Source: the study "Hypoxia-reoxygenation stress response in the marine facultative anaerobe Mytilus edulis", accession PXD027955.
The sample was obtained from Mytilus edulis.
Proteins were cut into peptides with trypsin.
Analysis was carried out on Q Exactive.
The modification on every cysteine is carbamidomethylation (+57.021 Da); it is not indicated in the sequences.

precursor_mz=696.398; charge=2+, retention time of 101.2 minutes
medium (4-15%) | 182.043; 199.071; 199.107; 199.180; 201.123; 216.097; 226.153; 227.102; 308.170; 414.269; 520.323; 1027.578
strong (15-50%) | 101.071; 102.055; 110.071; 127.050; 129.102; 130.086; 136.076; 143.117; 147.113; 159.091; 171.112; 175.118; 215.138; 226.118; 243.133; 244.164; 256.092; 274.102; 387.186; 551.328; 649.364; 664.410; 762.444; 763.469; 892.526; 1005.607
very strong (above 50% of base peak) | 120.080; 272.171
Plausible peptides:
1. GSEILEVLHGLPK [99%]
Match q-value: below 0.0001 | Taxon: Mytilus edulis | Observed mass: 1390.781 Da
Fragment annotation: y1 = 147.113, y2 = 244.164, y4 = 414.269, y5 = 551.328, y6 = 664.410, y8 = 892.526, y9 = 1005.607, b3 = 274.102, b4 = 387.186, y1-H2O = 129.102, y1-NH3 = 130.086, y2-H2O = 226.153, b2-H2O = 127.050, b3-H2O = 256.092, int. LHG = 308.170, E immonium = 102.055, H immonium = 110.071